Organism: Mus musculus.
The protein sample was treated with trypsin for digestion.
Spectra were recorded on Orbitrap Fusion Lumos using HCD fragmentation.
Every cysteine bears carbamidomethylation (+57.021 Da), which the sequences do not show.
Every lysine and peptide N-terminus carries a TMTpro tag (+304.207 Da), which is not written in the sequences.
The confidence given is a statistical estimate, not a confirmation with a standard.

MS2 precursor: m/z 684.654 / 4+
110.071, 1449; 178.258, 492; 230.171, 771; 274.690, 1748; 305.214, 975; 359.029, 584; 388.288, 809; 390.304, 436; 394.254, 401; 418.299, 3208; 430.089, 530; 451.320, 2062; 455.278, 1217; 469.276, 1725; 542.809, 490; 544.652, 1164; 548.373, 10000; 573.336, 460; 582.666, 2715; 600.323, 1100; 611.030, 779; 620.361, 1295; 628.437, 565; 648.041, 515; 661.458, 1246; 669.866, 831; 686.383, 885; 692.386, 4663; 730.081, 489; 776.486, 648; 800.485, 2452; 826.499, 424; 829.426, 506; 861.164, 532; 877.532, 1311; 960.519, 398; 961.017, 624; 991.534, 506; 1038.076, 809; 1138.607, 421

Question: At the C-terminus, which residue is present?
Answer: Lysine, i.e. K.

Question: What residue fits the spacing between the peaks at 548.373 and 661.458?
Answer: Delta = 113.085; match: leucine or isoleucine (L/I) (residue mass 113.084).

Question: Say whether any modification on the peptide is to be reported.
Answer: Yes, the following: deamidation on N5.

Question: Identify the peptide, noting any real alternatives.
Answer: LPIGN[+0.9840]HFDKNITDIPK [98%]

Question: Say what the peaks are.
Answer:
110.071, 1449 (Imm-H); 178.258, 492 (?); 230.171, 771 (?); 274.690, 1748 (y2 2+); 305.214, 975 (tag ion); 359.029, 584 (?); 388.288, 809 (?); 390.304, 436 (a1); 394.254, 401 (?); 418.299, 3208 (b1); 430.089, 530 (?); 451.320, 2062 (y1); 455.278, 1217 (?); 469.276, 1725 (b6 2+); 542.809, 490 (b7 2+); 544.652, 1164 (b9 3+); 548.373, 10000 (y2); 573.336, 460 (?); 582.666, 2715 (b10 3+); 600.323, 1100 (b8 2+); 611.030, 779 (?); 620.361, 1295 (b11 3+); 628.437, 565 (b3); 648.041, 515 (?); 661.458, 1246 (y3); 669.866, 831 (?); 686.383, 885 (?); 692.386, 4663 (b13 3+); 730.081, 489 (b14 3+); 776.486, 648 (y4); 800.485, 2452 (b5); 826.499, 424 (y9 2+); 829.426, 506 (?); 861.164, 532 (?); 877.532, 1311 (y5); 960.519, 398 (?); 961.017, 624 (?); 991.534, 506 (?); 1038.076, 809 (b13 2+); 1138.607, 421 (?)

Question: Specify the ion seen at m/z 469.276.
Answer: The ion b6 2+ accounts for m/z 469.276: the first 6 residues (LPIGNH), charge 2+.